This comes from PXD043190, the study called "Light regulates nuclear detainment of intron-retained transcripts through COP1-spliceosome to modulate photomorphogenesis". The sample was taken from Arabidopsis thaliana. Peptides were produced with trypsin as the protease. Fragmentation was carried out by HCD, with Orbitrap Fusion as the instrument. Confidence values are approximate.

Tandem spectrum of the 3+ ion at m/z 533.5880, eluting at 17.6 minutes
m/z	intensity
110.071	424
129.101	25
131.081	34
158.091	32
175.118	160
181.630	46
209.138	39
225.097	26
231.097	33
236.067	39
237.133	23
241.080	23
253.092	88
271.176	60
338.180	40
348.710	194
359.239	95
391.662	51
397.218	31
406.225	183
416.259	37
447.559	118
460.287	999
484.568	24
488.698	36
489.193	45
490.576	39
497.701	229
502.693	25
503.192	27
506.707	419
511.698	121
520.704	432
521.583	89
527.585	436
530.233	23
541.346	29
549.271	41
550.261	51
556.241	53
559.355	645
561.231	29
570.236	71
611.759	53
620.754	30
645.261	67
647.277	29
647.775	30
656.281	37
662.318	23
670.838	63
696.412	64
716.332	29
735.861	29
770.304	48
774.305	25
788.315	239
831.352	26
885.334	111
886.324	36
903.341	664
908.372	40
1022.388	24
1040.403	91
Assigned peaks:
175.118 → y1 +R
359.239 → y3 +AI
460.287 → y4 +T
559.355 → y5 +V
696.412 → y6 +H
348.710 → y6++
406.225 → y7++ +D
549.271 → y10++ +GND
670.838 → y12++ +SR
447.559 → y12+++
490.576 → y13+++ +E
788.315 → b7
903.341 → b8 +D
1040.403 → b9 +H
520.704 → b9++
570.236 → b10++ +V
656.281 → b12++ +TA
158.091 → y1-NH3
271.176 → y2-NH3
541.346 → y5-H2O
397.218 → y7-H2O++
662.318 → y12-NH3++
241.080 → b2-H2O
770.304 → b7-H2O
885.334 → b8-H2O
1022.388 → b9-H2O
511.698 → b9-H2O++
561.231 → b10-H2O++
611.759 → b11-H2O++
647.277 → b12-H2O++
231.097 → a2
527.585 → parent-H2O+++
209.138 → internal HV-CO
225.097 → internal DH-CO
237.133 → internal HV
253.092 → internal DH
338.180 → internal HVT
110.071 → imm. H
647.775 → b12-H2O++ iso1
Hits:
1) EESRGNDDHVTAIR (99%)
Calculated mass: 1597.7445 Da; Intensity explained: 79%; Backbone bonds with an ion: 10 of 13; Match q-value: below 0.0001; Measured neutral mass: 1597.742 Da; Residues the ladder does not order: S3-R4, G5-D7